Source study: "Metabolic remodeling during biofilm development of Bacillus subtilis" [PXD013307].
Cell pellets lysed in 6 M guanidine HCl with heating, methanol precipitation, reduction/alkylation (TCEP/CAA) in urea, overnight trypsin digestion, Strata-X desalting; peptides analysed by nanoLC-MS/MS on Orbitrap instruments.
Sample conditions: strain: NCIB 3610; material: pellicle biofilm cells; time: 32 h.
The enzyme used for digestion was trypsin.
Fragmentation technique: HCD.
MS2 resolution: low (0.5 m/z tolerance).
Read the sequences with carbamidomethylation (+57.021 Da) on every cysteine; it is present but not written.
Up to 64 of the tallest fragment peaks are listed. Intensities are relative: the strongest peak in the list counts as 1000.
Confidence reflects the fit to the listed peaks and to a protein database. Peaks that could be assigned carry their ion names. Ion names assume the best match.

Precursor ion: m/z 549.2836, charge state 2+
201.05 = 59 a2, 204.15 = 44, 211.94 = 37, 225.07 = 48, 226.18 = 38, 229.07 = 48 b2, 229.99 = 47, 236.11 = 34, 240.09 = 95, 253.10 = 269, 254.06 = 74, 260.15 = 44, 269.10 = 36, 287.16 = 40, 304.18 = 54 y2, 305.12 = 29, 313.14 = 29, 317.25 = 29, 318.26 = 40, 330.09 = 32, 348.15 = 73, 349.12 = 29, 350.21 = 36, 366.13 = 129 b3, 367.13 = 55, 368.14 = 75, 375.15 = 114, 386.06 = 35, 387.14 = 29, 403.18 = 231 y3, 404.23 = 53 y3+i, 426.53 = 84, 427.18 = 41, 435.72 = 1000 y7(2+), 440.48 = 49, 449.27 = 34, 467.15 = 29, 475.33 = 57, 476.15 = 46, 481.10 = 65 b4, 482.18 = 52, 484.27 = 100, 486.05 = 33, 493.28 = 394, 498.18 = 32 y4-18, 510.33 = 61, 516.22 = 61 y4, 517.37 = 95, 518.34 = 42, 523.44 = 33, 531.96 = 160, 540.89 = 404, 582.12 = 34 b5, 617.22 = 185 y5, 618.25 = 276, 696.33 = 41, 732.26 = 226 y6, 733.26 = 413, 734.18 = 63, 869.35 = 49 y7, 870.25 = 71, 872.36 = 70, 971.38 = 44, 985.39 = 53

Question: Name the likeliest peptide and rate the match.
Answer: LDHDTIVER
P(correct): 99%